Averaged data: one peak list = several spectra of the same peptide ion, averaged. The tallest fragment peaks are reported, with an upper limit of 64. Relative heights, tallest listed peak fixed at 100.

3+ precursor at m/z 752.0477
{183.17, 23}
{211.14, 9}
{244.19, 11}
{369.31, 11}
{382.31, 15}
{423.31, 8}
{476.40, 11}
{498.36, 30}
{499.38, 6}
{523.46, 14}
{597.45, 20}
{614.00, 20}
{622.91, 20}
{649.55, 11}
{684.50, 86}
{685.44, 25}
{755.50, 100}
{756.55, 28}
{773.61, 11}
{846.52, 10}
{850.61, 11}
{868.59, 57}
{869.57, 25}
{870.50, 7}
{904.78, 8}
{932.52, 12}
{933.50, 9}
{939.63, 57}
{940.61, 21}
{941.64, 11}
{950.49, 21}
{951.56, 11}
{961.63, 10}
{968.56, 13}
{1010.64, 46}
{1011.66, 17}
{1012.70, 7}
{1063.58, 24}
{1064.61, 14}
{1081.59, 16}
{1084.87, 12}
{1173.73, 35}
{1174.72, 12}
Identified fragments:
- 755.50: y7
- 684.50: y6
- 868.59: y8
- 939.63: y9
- 1010.64: y10
- 1173.73: y11
- 498.36: y4
- 756.55: y7 13C
- 685.44: y6 13C
- 869.57: y8 13C
- 1063.58: y20²⁺ or b10-H2O
- 940.61: y9 13C
- 950.49: b9-H2O
- 597.45: y5
- 622.91: b11²⁺
- 1011.66: y10 13C
- 1081.59: b10
- 382.31: y3-NH3 or b4-NH3
- 968.56: b9
- 1174.72: y11 13C
- 951.56: b9-H2O 13C
- 649.55: b12-H2O²⁺
- 244.19: y2-H2O
- 773.61: y15²⁺
- 850.61: y8-H2O
- 211.14: b2-NH3
- 499.38: y4 13C
Best candidate: QVGNM[+15.9949]YTASLYAALASVVHSR, probability 99%
Monoisotopic mass: 2253.1212 Da | Backbone bonds with an ion: 10 of 20 | Order not fixed by the main ion series: Q1-Y6, T7-S9, V18-R21

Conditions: The specimen is from Zea mays. Acquired with HCD fragmentation. Fragments were measured at unit resolution, so match them within 0.5 m/z.